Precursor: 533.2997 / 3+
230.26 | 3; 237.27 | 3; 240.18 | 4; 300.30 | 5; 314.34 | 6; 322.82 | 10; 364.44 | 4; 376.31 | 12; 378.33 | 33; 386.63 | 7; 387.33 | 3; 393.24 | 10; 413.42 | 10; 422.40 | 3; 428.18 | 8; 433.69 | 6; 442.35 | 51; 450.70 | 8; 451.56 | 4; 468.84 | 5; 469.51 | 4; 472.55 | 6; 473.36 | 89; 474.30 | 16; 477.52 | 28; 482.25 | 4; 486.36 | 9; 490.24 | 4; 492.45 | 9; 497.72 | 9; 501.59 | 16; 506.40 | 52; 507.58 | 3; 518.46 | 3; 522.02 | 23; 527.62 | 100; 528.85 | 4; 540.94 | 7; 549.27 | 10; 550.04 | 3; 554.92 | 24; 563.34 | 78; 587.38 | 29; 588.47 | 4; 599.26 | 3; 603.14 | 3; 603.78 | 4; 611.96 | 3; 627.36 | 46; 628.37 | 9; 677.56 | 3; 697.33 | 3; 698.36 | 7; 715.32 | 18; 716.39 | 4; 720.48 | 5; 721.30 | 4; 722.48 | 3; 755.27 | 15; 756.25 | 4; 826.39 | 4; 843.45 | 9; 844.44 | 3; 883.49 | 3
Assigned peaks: 527.62 (p-H2O(3+)); 473.36 (y2); 563.34 (b7(2+)); 506.40 (b6(2+)); 442.35 (b5(2+)); 627.36 (b3); 378.33 (b4(2+)); 587.38 (y3); 554.92 (y7(2+)); 715.32 (y4); 474.30 (y2 13C); 755.27 (b4); 376.31 (y1); 393.24 (b1); 628.37 (b3 13C); 497.72 (b6-NH3(2+) or b6-H2O(2+)); 486.36 (y6(2+)); 843.45 (y5); 588.47 (y3 13C); 490.24 (b2); 756.25 (b4 13C); 716.39 (y4 13C); 844.44 (y5 13C); 883.49 (b5); 422.40 (y5(2+)); 611.96 (b8(2+))
Peptide candidates: {"(tmt)-YPHQQQNPK(tmt)": "99%"}
Modified residues: a TMT 6/10/11-plex tag on the N-terminus and a TMT 6/10/11-plex tag on K9; Elemental formula: C66[13C]8H114N18[15N]2O19; Monoisotopic mass: 1596.8778 Da; Mass error: -0.3 ppm; Backbone bonds with an ion: 8 of 8; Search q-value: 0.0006; Protein's organism: Paratrimastix pyriformis; Measured neutral mass: 1596.877 Da; Residues whose order the peaks leave open: none

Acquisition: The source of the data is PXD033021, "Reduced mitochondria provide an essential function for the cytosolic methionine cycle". Sample organism: Paratrimastix pyriformis. Peptides were produced with trypsin as the protease. Instrument: Orbitrap Fusion (fragmentation by CID). Fragments were measured at unit resolution, so match them within 0.5 m/z.